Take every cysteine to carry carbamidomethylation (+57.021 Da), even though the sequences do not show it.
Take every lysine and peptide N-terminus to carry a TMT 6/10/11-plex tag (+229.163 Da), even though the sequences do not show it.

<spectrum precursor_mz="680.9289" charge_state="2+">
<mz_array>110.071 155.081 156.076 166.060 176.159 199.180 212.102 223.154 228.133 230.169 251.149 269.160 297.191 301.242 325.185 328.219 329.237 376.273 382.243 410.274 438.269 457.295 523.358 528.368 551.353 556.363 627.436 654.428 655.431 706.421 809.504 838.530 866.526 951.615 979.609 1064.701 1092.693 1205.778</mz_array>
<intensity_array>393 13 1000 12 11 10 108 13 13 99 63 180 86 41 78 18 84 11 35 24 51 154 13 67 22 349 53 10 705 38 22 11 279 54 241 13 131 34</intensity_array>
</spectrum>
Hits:
1) VQVVPGGILLH (very strong, 99%)
Modified residues: only the fixed ones
Matched intensity: 95%
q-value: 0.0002
Protein: E3 ubiquitin-protein ligase TRIM71-like (NEMVEDRAFT_v1g238127, A7RGQ9)
Location: 789-799
Protein's organism: Nematostella vectensis
Peak assignments:
156.076,y1
269.160,y2
382.243,y3
706.421,y7
329.237,b1
457.295,b2
556.363,b3
655.431,b4
809.504,b6
866.526,b7
979.609,b8
1092.693,b9
1205.778,b10
251.149,y2-H2O
301.242,a1
528.368,a3
627.436,a4
838.530,a7
951.615,a8
1064.701,a9
155.081,int(PG)
212.102,int(PGG)
228.133,int(QV)
325.185,int(PGGI)
438.269,int(PGGIL)
551.353,int(PGGILL)
110.071,imm H
230.169,whole tag

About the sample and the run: Sample source (organism): Nematostella vectensis. The sample: material: decellularized mesoglea (extracellular matrix). For digestion, trypsin was used. Instrument of acquisition: Q Exactive.